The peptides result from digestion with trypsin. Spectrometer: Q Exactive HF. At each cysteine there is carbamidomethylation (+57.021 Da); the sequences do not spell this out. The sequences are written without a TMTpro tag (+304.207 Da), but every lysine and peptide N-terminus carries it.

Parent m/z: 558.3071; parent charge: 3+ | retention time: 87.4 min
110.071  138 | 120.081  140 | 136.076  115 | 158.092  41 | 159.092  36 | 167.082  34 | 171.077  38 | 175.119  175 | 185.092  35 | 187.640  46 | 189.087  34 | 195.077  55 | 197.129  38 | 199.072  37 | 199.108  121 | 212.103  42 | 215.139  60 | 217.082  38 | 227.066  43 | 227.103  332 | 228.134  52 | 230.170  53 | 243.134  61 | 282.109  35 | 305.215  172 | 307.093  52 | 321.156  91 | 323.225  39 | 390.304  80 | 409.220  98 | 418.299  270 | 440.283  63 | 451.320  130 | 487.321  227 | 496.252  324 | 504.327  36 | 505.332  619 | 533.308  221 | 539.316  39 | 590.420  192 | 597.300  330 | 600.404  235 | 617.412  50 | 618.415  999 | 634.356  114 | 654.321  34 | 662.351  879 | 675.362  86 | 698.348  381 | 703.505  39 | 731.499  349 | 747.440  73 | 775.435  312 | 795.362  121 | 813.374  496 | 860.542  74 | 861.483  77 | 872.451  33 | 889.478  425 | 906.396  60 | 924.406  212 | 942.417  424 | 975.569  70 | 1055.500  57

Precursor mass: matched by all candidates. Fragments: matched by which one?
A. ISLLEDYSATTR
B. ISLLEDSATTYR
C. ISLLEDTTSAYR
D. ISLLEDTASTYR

C

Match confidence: confident
Peak assignments: 136.08 is imm(Y), 158.09 is y1-NH3, 171.08 is TS-H2O internal, 175.12 is y1, 189.09 is TS internal, 199.07 is DT-H2O internal, 215.14 is LE-CO internal, 217.08 is DT internal, 243.13 is LE internal, 305.22 is intact tag, 321.16 is y2-NH3, 390.30 is a1, 409.22 is y3, 418.30 is b1, 487.32 is b2-H2O, 496.25 is y4, 505.33 is b2, 590.42 is a3, 597.30 is y5, 600.40 is b3-H2O, 618.42 is b3, 698.35 is y6, 703.51 is a4, 731.50 is b4, 795.36 is y7-H2O, 813.37 is y7, 860.54 is b5, 924.41 is y8-H2O, 942.42 is y8, 975.57 is b6, 1055.50 is y9